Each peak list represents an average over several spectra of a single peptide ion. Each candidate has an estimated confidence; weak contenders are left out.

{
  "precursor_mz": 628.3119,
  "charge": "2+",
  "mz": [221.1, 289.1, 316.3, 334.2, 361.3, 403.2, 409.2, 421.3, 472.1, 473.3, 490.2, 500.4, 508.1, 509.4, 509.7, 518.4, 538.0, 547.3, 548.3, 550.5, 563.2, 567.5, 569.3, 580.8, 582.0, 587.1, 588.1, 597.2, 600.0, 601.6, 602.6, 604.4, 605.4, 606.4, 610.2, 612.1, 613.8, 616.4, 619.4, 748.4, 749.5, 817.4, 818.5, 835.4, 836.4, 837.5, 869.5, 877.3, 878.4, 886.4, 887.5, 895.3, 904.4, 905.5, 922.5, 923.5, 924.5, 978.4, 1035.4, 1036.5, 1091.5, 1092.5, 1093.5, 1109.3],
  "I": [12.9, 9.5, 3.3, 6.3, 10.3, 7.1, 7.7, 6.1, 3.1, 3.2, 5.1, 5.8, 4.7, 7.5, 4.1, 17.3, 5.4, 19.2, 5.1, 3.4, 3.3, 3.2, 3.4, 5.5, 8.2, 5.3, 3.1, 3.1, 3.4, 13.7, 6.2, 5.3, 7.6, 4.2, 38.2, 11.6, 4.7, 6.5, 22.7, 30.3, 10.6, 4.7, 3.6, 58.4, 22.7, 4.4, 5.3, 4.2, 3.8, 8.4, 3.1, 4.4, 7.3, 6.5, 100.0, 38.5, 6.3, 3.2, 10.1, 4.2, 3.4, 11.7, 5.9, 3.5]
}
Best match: YGLSSNSGETLK - almost certain
Modified residues: none
Intensity explained: 65%
Bond coverage: 6 of 11
Protein: Uncharacterized HTH-type transcriptional regulator YafC (yafC, P30864)
Residues: 216-227
Species: Escherichia coli
Residues whose order the peaks leave open: Y1-G2, N6-S7, G8-E9, T10-K12
Fragment annotation: b(2)+ = 221.1, b(3)-H2O+ = 316.3, b(3)+ = 334.2, y(3)+ = 361.3, b(4)-H2O+ = 403.2, b(4)+ = 421.3, y(4)-NH3+ = 473.3, y(10)++ = 518.4, y(5)+ = 547.3, y(5)+ isotope = 548.3, y(6)-H2O+ = 616.4, precursor-H2O++ = 619.4, y(7)+ = 748.4, y(7)+ isotope = 749.5, y(8)-H2O+ = 817.4, y(8)+ = 835.4, y(8)+ isotope = 836.4, b(9)-H2O+ = 877.3, b(9)+ = 895.3, y(9)-H2O+ = 904.4, y(9)+ = 922.5, y(9)+ isotope = 923.5, b(10)-H2O+ = 978.4, y(10)+ = 1035.4, y(10)+ isotope = 1036.5, b(11)-H2O+ = 1091.5, y(11)+ or b(11)-NH3+ = 1092.5

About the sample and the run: Species: Escherichia coli. Peptide fragmentation: CID. Expect fragment mass errors of up to 0.5 m/z.